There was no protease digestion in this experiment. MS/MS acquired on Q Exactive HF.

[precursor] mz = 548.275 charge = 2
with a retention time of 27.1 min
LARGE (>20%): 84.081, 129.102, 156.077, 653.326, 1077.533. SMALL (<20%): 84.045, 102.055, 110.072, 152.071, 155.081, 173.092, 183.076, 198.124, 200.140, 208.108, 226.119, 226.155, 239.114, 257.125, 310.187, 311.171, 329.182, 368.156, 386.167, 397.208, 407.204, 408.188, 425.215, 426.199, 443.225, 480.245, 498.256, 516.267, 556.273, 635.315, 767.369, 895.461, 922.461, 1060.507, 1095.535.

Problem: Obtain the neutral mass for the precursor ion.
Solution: 1094.535 Da, i.e. (m/z − 1.00728) × 2.

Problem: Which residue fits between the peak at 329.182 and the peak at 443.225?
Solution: The gap comes to 114.043. The residue that fits is asparagine (N), residue mass 114.043.

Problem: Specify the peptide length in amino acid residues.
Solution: Length: 10 residues.

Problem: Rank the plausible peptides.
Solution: EAKNPGLETH
Match probability: 99%
Other candidates: nothing close

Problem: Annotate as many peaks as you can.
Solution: immonium E-H2O = 84.045, immonium K-NH3 = 84.081, a1 = 102.055, immonium H = 110.072, internal PG = 155.081, y1 = 156.077, a2 = 173.092, b2-H2O = 183.076, internal AK = 200.140, y2-H2O = 239.114, y2 = 257.125, b3-H2O = 311.171, b3 = 329.182, y3-H2O = 368.156, y3 = 386.167, internal PGLE = 397.208, b4-H2O = 425.215, b4-NH3 = 426.199, b4 = 443.225, internal PGLET = 498.256, y5 = 556.273, y6-H2O = 635.315, y6 = 653.326, y7 = 767.369, y8 = 895.461, b9-H2O = 922.461

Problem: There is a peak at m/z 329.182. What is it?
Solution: The identity of the m/z 329.182 peak is b3: the first 3 residues (EAK), charge 1+.